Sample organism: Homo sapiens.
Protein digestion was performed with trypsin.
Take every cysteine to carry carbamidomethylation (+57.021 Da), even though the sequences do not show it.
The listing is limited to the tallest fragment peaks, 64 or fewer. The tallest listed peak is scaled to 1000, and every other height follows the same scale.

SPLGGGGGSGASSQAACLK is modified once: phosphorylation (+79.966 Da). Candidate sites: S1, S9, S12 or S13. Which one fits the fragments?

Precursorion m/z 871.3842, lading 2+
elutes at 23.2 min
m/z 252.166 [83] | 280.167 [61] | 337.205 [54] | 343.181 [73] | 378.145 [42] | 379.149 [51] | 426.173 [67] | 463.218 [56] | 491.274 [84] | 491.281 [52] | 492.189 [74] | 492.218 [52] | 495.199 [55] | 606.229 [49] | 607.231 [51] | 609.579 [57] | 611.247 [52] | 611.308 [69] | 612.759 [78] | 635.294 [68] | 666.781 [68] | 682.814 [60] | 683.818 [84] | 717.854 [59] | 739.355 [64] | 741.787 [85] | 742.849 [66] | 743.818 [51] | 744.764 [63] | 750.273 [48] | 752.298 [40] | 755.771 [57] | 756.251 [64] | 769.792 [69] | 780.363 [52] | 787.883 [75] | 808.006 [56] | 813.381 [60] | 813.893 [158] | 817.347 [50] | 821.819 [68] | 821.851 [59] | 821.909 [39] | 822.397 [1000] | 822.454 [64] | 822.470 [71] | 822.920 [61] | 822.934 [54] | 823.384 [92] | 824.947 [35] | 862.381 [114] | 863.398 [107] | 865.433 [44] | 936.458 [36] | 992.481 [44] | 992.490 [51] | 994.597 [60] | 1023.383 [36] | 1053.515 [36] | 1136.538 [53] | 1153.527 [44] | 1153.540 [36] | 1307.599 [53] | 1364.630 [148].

It is on S1, making the peptide S(+79.97)PLGGGGGSGASSQAACLK. The ions b(5) at 492.189, y(18)(2+) at 787.883 and y(16) at 1364.630 fit S1 and not S9. S1 accounts for b(5) at 492.189, y(18)(2+) at 787.883 and y(16) at 1364.630, which S12 cannot do. On the basis of b(5) at 492.189, y(18)(2+) at 787.883 and y(16) at 1364.630, the site that fits is S1, not S13.

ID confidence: 99%
Fragment annotation: 280.167 -> b(3)-H3PO4 | 378.145 -> b(3) | 491.274 -> y(4) | 492.189 -> b(5) | 606.229 -> b(7) | 682.814 -> y(16)(2+) | 739.355 -> y(17)(2+) | 750.273 -> b(9) | 780.363 -> b(11)-H3PO4 | 787.883 -> y(18)(2+) | 822.397 -> prec-H3PO4(2+) | 862.381 -> prec-H2O(2+) | 992.481 -> y(10) | 1136.538 -> y(12) | 1153.527 -> b(15)-H3PO4 | 1307.599 -> y(15) | 1364.630 -> y(16)